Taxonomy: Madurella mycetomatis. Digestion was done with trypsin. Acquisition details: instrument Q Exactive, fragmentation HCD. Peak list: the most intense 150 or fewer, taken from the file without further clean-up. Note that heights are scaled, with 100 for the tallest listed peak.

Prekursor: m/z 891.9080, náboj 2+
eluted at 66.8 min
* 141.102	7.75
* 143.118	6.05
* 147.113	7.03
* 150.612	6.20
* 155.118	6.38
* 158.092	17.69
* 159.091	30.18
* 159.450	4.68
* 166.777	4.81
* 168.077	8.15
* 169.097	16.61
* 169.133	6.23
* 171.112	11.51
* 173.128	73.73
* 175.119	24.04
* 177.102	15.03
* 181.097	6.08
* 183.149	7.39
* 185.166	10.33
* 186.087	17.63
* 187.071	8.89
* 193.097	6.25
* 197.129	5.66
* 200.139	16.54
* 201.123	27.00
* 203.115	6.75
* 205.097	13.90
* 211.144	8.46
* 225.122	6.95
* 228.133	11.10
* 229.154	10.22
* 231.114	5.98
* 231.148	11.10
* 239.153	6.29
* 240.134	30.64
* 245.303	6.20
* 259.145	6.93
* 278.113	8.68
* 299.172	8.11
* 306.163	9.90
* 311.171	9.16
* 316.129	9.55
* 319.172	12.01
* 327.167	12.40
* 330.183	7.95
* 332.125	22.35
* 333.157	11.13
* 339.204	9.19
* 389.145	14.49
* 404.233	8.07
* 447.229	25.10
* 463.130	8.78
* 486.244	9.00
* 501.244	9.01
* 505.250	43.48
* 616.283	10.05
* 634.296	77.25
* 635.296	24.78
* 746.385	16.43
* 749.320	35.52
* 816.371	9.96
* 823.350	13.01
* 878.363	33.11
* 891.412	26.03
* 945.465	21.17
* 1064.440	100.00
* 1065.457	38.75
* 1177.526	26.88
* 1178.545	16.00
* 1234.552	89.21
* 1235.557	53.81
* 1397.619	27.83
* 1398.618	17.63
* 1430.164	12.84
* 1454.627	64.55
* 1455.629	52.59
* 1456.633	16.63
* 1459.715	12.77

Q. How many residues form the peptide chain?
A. Number of residues: 15.

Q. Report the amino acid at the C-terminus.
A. R = arginine.

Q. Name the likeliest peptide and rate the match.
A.
- SLQGYGLWEDEWSGR - 0.99

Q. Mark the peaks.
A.
internal-GL-CO: 143.118
y1-NH3: 158.092
W immonium: 159.091
internal-GL: 171.112
a2: 173.128
y1: 175.119
internal-QG: 186.087
b2: 201.123
internal-GYG: 278.113
internal-LQG: 299.172
b3-H2O: 311.171
internal-WE: 316.129
y3: 319.172
y4: 505.250
y5-H2O: 616.283
y5: 634.296
y5 iso1: 635.296
y6: 749.320
y7: 878.363
y8: 1064.440
y9: 1177.526
y10: 1234.552
y10 iso1: 1235.557
y11: 1397.619
y11 iso1: 1398.618
y12: 1454.627
y12 iso1: 1455.629
y12 iso2: 1456.633

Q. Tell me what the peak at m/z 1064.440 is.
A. m/z 1064.440 corresponds to y8, i.e. the last 8 residues (WEDEWSGR), charge 1+.

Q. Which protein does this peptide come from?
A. Alpha-aminoadipate reductase (MMYC01_203516, A0A175W7A4), residues 801 to 815.